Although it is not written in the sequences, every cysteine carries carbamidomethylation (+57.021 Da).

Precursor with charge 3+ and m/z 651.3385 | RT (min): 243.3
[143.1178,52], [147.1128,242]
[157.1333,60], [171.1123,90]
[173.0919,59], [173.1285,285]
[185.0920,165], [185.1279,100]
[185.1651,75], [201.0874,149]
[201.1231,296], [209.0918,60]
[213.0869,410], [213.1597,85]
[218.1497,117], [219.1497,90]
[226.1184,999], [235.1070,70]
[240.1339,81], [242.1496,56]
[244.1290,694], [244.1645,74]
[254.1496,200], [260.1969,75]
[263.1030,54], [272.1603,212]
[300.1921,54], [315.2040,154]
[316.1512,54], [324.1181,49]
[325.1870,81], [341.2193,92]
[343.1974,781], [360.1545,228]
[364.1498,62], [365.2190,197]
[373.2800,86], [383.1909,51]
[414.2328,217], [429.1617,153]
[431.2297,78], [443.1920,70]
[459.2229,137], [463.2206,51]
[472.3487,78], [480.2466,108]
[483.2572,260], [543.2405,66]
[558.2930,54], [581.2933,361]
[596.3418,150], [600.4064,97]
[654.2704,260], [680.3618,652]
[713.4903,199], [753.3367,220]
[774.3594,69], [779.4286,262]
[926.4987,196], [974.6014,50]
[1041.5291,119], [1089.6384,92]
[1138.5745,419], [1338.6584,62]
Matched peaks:
226.1184 b2-H2O
343.1974 b3
244.1290 b2
680.3618 y6
1138.5745 y10
213.0869 PD internal
581.2933 y5
201.1231 y2-NH3
779.4286 y7
483.2572 b5-H2O
147.1128 y1
360.1545 PDF internal
414.2328 b4
272.1603 ASL internal
254.1496 ASL-H2O internal
365.2190 y3
926.4987 y8
185.0920 PD-CO internal
315.2040 a3
596.3418 b6-H2O
201.0874 AE internal
459.2229 PDFV internal
1041.5291 y9
218.1497 y2
480.2466 y4
185.1279 LA internal
171.1123 VA internal
213.1597 LV internal
325.1870 b3-H2O
185.1651 LV-CO internal
235.1070 DF-CO internal
364.1498 TDF internal
1338.6584 y12
157.1333 LA-CO internal
173.0919 AE-CO internal
300.1921 VVT internal
316.1512 VTD internal
263.1030 DF internal
558.2930 PDFVV internal
143.1178 VA-CO internal
463.2206 y4-NH3
Candidate peptides:
* (carb)-SLVASLAEPDFVVTDFAK	high, 99%
Monoisotopic mass: 1950.9939 Da
Error: -0.1 ppm
Intensity explained: 78%
Protein: Ubiquitin-like modifier-activating enzyme 1 (UBA1, P22314)
Position in protein: 305-322
Order not fixed by the main ion series: S1-L2, S5-L6, A7-E8

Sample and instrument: Taxon: Homo sapiens. Experimental condition: material: cell line; strain: OVSAHO. The digestion used trypsin. Fragmentation = HCD.